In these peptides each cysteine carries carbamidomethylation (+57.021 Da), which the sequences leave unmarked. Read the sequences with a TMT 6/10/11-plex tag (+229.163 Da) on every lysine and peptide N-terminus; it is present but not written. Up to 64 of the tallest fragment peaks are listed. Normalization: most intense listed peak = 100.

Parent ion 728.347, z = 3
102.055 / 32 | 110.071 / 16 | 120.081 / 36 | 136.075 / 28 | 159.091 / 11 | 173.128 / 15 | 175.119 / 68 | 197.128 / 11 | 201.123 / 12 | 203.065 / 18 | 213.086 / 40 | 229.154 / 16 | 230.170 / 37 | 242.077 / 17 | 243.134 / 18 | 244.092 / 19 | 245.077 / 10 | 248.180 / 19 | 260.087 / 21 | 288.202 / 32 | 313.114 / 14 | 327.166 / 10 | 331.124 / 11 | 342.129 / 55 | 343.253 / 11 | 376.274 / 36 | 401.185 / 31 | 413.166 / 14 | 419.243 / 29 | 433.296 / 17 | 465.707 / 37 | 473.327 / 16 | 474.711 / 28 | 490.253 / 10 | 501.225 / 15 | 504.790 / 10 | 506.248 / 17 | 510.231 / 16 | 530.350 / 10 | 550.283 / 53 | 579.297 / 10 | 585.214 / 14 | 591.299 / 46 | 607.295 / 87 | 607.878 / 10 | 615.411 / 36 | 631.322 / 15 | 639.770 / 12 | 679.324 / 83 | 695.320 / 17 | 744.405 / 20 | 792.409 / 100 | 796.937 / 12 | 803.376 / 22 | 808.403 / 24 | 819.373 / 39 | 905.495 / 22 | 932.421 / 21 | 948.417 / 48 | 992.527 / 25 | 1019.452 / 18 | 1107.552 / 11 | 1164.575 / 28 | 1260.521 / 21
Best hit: EM[+15.9949]TPDEAGDSLLEMMLR (prob. 99%)
Chemical formula: C87[13C]4H152N21[15N]O33S3 | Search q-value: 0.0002 | From protein: D-galactarate dehydratase (DQK91_14340, A0A6P1ZDD1) | Residues: 344-360 | Taxon: Oceanidesulfovibrio marinus | Order taken from the database: E1-M2, P4-D5
Interpreted peaks: 102.055 imm(E); 173.128 int SL-CO; 175.119 y1; 201.123 int SL; 203.065 int DS; 213.086 int PD; 230.170 tag ion; 242.077 int GDS-H2O; 243.134 int LE; 244.092 int AGD; 245.077 int DE; 260.087 int GDS; 288.202 y2; 331.124 int AGDS; 342.129 int PDE; 413.166 int PDEA; 419.243 y3; 506.248 b2; 550.283 y4; 579.297 a3; 585.214 int PDEAGD; 607.295 b3; 679.324 y5; 792.409 y6; 819.373 b5; 905.495 y7; 948.417 b6; 992.527 y8; 1019.452 b7; 1107.552 y9; 1164.575 y10; 1260.521 b10-H2O

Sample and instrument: Source organism: Oceanidesulfovibrio marinus. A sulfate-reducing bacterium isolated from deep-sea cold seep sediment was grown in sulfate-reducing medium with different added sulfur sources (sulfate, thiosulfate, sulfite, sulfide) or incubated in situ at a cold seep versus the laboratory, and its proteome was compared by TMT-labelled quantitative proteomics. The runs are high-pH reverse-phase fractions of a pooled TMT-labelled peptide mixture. Sample conditions: run type: fraction series; strain: CS1; material: cells. Digestion: trypsin. The instrument was Q Exactive Plus, and the fragmentation method was HCD.